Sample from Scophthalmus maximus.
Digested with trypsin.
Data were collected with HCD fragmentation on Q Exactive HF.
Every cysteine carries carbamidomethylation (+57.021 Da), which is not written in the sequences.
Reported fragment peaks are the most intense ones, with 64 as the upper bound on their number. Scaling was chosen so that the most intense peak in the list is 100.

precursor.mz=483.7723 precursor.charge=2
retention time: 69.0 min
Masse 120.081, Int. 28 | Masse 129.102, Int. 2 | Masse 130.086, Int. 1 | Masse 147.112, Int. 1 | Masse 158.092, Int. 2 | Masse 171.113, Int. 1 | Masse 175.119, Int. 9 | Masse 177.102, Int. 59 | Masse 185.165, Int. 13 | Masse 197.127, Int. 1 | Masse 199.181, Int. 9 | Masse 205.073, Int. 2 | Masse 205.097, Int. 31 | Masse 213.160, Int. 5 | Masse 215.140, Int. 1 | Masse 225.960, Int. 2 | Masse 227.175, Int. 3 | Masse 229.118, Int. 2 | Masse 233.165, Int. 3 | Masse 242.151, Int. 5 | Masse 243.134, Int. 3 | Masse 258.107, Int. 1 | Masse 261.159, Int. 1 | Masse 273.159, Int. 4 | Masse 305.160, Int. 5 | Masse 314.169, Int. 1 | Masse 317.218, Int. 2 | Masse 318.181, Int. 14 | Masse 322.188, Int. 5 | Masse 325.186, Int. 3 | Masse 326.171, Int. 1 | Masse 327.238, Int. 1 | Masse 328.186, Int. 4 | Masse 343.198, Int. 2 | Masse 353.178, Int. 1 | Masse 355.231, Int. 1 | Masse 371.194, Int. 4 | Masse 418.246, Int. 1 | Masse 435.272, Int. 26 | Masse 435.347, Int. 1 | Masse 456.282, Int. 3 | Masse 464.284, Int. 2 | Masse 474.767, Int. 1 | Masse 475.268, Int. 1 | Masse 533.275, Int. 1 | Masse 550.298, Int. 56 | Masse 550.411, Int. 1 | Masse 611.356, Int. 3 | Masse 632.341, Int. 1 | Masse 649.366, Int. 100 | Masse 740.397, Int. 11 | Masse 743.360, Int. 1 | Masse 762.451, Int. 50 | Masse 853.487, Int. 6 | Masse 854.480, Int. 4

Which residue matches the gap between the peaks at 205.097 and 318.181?
Subtraction gives 113.084, which matches the residue mass of leucine or isoleucine (L/I) (113.084).

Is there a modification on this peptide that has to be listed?
No modification to report.

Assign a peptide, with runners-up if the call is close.
GFIVDLFR, high, 99%

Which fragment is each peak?
y1+	175.12
y2+	322.19
y3+	435.27
y4+	550.30
y5+	649.37
y5++	325.19
y6+	762.45
b2+	205.10
b3+	318.18
y1-NH3+	158.09
y2-NH3+	305.16
y3-NH3+	418.25
y4-NH3+	533.28
y5-NH3+	632.34
a2+	177.10
precursor-H2O++	474.77
internal IV-CO	185.17
internal IV	213.16
internal DL	229.12
internal FI-CO	233.17
internal FI	261.16
internal IVD	328.19
imm F	120.08
Likely co-fragmented peptide: ILEFFGLK/2 at m/z 483.79, with y1+ 147.11, b2+ 227.18, y3+ 317.22, y4+ 464.28, y5+ 611.36, y6+ 740.40, y7+ 853.49